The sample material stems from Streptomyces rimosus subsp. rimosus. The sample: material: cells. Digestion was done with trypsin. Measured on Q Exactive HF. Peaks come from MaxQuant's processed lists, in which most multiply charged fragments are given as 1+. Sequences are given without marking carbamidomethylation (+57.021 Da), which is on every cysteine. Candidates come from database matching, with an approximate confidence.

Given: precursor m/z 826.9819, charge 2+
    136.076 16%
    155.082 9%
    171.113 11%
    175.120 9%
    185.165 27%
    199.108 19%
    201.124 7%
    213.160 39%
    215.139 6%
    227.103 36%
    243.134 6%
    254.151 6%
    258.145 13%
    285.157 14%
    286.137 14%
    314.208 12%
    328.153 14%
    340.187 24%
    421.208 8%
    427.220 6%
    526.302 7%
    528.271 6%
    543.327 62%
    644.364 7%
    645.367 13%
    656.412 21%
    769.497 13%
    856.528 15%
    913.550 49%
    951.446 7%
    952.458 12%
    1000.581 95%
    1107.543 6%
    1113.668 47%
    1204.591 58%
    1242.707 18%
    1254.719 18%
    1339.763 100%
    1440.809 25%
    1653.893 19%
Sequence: IVTPELSGSLLPGITR [high]
Elemental formula: C74H129N19O23; Calculated mass: 1651.9509 Da; Mass error: -1.0 ppm; Share of listed intensity explained: 77%; Bond coverage: 11 of 15; Source protein: Branched-chain-amino-acid aminotransferase (ilvE, A0ABY3YZ66); Location: 251-266; Taxon: Streptomyces rimosus; Order not shown by the fragments: I1-V2, P12-T15
Peak annotations:
175.120	y1+
543.327	y5+
656.412	y6+
769.497	y7+
856.528	y8+
913.550	y9+
1000.581	y10+
1113.668	y11+
1242.707	y12+
1339.763	y13+
1440.809	y14+
213.160	b2+
314.208	b3+
526.302	y5-NH3+
185.165	a2+
155.082	internal PG
171.113	internal GI
199.108	internal TP
201.124	internal VT
215.139	internal IT
227.103	internal PE
243.134	internal EL
258.145	internal LSG
328.153	internal TPE
340.187	internal PEL
427.220	internal VTPE